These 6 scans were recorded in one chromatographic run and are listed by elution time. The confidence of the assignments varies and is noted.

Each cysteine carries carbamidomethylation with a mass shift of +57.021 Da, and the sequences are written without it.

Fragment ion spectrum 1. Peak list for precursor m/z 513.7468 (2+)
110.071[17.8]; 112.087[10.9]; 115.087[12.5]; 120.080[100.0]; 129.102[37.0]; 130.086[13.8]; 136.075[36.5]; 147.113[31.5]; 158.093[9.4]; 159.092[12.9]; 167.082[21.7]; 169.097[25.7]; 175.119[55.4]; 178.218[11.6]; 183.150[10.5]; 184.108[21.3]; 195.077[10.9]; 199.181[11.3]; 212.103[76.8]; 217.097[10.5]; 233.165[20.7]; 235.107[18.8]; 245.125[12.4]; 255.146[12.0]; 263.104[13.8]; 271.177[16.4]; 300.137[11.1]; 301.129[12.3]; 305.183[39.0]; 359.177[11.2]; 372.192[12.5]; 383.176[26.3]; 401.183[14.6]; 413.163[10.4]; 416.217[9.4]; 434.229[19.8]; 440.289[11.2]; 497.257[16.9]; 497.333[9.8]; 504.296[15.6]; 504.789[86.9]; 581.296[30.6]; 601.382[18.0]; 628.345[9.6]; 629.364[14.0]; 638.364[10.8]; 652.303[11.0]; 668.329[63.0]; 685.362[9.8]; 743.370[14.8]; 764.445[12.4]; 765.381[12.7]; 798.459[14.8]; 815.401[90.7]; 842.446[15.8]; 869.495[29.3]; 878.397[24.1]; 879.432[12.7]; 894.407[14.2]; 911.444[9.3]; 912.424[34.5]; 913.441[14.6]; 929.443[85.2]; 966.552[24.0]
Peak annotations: 147.113 (y1), 305.183 (y3), 434.229 (y4), 581.296 (y5), 668.329 (y6), 815.401 (y7), 929.443 (y8), 212.103 (b2), 359.177 (b3), 129.102 (y1-H2O), 130.086 (y1-NH3), 416.217 (y4-H2O), 911.444 (y8-H2O), 912.424 (y8-NH3), 195.077 (b2-NH3), 184.108 (a2), 120.080 (imm(F))
Proposed peptide: PNFSFEGTK
Match confidence: confident
Protein match: Large neutral amino acids transporter small subunit 1 (SLC7A5, Q01650)
Location: 229-237

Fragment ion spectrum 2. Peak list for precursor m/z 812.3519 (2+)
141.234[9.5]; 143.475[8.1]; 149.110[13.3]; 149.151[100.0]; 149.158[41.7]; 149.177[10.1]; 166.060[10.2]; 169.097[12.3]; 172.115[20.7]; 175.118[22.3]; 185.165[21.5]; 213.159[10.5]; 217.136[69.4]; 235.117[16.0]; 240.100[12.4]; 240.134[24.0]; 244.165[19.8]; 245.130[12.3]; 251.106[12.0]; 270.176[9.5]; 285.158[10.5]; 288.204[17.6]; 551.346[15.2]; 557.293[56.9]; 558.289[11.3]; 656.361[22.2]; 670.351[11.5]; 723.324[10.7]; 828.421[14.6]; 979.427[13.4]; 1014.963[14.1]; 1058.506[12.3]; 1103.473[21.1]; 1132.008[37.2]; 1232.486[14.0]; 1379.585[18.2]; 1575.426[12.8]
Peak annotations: 244.165 (y2), 557.293 (y5), 656.361 (y6), 828.421 (y8), 1103.473 (y10), 1232.486 (y11), 1379.585 (y12), 245.130 (b2), 217.136 (a2)
Proposed peptide: MIFEDCGDVPSEPK
Match confidence: confident
Protein match: Sodium/potassium-transporting ATPase subunit beta-1 (ATP1B1, P05026)
Location: 121-134

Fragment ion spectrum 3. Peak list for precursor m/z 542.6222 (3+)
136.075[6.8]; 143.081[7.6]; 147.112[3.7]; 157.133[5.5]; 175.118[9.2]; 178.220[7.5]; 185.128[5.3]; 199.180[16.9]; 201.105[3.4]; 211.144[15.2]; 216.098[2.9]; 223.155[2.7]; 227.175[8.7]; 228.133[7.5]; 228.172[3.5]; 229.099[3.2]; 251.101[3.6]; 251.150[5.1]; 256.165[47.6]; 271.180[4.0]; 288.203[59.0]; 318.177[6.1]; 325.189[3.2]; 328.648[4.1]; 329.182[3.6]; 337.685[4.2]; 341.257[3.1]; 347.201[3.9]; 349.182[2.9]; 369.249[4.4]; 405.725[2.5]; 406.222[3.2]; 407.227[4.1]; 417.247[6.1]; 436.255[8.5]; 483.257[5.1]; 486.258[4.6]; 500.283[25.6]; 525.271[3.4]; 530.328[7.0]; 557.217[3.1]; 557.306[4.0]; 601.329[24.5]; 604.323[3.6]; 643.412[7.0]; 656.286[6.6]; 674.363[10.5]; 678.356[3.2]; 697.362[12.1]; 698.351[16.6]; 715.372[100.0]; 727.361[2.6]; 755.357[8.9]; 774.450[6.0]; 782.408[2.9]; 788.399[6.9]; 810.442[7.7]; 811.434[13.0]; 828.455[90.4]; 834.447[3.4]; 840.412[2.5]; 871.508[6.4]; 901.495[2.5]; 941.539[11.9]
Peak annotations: 147.112 (y1), 318.177 (y3), 417.247 (y4), 530.328 (y5), 643.412 (y6), 774.450 (y7), 871.508 (y8), 436.255 (y8++), 228.172 (b2), 325.189 (b3), 656.286 (b6), 328.648 (b6++), 755.357 (b7), 211.144 (b2-NH3), 674.363 (b13-H2O++), 727.361 (a7)
Proposed peptide: VKD(-18.01)TDDVPMILVGNK
Match confidence: doubtful
Competing matches: VKDTD(-18.01)DVPMILVGNK (doubtful); VKDTDD(-18.01)VPMILVGNK (doubtful)
Positional isomers that this scan does not fully resolve.

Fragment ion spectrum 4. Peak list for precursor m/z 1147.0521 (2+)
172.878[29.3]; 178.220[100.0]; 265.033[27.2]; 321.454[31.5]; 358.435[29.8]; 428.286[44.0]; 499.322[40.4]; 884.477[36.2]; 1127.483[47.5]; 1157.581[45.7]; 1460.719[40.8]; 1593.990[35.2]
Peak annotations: 428.286 (y4), 499.322 (y5), 884.477 (y9), 1157.581 (y12), 1460.719 (y15)
Proposed peptide: LQSFDEITAMTGDGVNDAPALK
Match confidence: tentative

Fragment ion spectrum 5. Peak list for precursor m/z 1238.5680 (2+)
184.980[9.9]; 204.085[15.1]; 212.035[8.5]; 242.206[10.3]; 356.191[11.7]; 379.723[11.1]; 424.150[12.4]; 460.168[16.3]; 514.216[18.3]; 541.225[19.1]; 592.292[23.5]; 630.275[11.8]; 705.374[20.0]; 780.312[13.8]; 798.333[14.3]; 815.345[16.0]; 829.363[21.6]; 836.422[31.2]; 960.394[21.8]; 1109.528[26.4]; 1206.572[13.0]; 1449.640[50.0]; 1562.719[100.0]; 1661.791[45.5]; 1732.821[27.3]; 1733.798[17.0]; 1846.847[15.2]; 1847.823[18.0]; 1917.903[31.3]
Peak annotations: 592.292 (y6), 705.374 (y7), 836.422 (y8), 1109.528 (y10), 1449.640 (y14), 1562.719 (y15), 1661.791 (y16), 1732.821 (y17), 1846.847 (y18), 1917.903 (y19), 460.168 (b5), 630.275 (b7), 815.345 (b9), 1206.572 (y11-H2O), 541.225 (b6-H2O), 798.333 (b9-NH3), 356.191 (VANA internal)
Proposed peptide: AEGSDVANAVLD(-18.01)GADCIMLSGETAK
Match confidence: tentative
Competing matches: AEGSDVANAVLDGAD(-18.01)CIMLSGETAK (tentative)
Positional isomers that this scan does not fully resolve.
Protein match: Pyruvate kinase PKM (PKM, P14618)
Location: 343-367

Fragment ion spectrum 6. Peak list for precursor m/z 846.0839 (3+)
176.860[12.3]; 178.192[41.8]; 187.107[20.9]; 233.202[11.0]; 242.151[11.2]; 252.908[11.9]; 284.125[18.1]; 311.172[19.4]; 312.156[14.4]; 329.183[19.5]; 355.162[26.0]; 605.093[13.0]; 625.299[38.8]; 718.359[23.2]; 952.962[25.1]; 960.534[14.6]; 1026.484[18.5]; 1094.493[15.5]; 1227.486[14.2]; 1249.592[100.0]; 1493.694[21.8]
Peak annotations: 960.534 (y9), 952.962 (y16++), 242.151 (b3), 1249.592 (b12)
Proposed peptide: LGAGQFGEVWM(+15.99)GYYNNSTKVAVK as its M+1 isotope
Match confidence: tentative

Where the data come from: This one is from Homo sapiens. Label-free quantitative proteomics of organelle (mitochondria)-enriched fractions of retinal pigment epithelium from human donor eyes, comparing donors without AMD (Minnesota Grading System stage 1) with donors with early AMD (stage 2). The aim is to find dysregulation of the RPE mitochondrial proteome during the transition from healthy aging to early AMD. Recorded for this sample: material: retinal pigment epithelium, organelle-enriched fraction; clinical group: early AMD (Minnesota Grading System stage 2). The digest was prepared with trypsin. Instrument of acquisition: Orbitrap Fusion Lumos.